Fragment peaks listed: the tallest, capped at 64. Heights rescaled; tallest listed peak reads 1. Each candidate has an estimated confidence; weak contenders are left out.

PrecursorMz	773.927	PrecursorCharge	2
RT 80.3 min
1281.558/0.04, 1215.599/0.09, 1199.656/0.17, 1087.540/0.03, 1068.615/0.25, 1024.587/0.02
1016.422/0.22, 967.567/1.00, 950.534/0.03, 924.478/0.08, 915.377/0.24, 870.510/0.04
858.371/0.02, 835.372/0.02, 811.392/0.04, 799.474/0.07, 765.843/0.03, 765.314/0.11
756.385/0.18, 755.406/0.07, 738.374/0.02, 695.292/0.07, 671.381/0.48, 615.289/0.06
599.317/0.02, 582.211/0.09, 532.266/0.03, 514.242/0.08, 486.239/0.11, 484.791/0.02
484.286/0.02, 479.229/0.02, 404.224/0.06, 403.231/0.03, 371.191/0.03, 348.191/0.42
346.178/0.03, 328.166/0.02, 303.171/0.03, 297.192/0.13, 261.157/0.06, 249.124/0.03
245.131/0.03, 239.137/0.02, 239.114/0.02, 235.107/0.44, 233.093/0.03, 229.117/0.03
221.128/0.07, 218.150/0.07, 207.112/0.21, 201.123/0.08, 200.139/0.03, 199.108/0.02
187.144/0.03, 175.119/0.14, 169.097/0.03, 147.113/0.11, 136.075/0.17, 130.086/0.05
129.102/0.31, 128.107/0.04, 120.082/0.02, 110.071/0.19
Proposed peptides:
1. SFLMTPAKPAVTQR [secure]
Chemical formula: C69H115N19O19S; Backbone bonds with an ion: 9 of 13; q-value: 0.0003; Observed mass: 1545.839 Da
Matched peaks: imm F = 120.082, int PA = 169.097, y1 = 175.119, int TP = 199.108, int AK = 200.139, int VT = 201.123, a2 = 207.112, int MT = 233.093, b2 = 235.107, int LM = 245.131, int FL = 261.157, int PAK = 297.192, int LMT-H2O = 328.166, int LMT = 346.178, b3 = 348.191, y3 = 404.224, b4 = 479.229, y9^2 = 484.286, y9^2 M+1 = 484.791, y6 = 671.381, y7 = 799.474, y8 = 870.510, y9-NH3 = 950.534, y9 = 967.567, y10 = 1068.615, y11 = 1199.656

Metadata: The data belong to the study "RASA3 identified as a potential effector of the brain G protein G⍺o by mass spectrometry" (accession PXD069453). Sampled organism(s): Mus musculus. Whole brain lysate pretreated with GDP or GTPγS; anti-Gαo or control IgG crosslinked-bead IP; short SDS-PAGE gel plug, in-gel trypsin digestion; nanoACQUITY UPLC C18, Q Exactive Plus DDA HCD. Recorded for this sample: material: whole brain lysate immunoprecipitate; treatment: anti-Gαo IP, GDP; dose: 100 µM nucleotide; extract: gel plug in-gel tryptic digest. Protein digestion was performed with trypsin. Note that the instrument was Q Exactive Plus.